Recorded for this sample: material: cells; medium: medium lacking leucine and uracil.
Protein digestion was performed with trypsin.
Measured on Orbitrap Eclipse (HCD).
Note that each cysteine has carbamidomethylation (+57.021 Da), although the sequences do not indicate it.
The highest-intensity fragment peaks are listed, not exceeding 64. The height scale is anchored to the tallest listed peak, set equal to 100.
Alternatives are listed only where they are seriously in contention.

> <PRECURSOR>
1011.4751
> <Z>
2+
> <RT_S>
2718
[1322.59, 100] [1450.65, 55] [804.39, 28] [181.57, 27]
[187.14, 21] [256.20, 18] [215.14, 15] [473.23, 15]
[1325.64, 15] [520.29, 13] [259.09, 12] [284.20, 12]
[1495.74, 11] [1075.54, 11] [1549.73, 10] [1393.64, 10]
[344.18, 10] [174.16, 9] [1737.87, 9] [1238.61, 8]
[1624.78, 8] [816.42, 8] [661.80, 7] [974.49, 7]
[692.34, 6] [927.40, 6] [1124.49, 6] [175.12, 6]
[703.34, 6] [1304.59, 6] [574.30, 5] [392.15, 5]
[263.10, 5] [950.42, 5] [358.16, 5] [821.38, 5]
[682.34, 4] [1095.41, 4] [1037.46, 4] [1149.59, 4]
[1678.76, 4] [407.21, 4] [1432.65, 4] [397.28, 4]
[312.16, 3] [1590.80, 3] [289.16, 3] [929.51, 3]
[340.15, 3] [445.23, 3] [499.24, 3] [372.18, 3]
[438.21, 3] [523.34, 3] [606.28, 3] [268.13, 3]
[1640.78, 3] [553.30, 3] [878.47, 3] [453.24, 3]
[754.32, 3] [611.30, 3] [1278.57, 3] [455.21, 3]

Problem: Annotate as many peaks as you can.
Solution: 175.12 = y1; 187.14 = a2; 215.14 = b2; 259.09 = int EE; 340.15 = int EEV-H2O; 344.18 = b3; 358.16 = int EEV; 372.18 = int IEE; 407.21 = y3; 445.23 = a4; 455.21 = b4-H2O; 473.23 = b4; 520.29 = y4; 611.30 = b6-H2O; 661.80 = y12++; 682.34 = b7-H2O; 692.34 = y6; 821.38 = y7; 950.42 = y8; 1037.46 = y9; 1124.49 = y10; 1304.59 = y12-H2O; 1322.59 = y12; 1393.64 = y13; 1432.65 = y14-H2O; 1450.65 = y14; 1549.73 = y15; 1678.76 = y16

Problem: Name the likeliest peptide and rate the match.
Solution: TIEEVGAPTSSEEGDITMR (prob. 99%)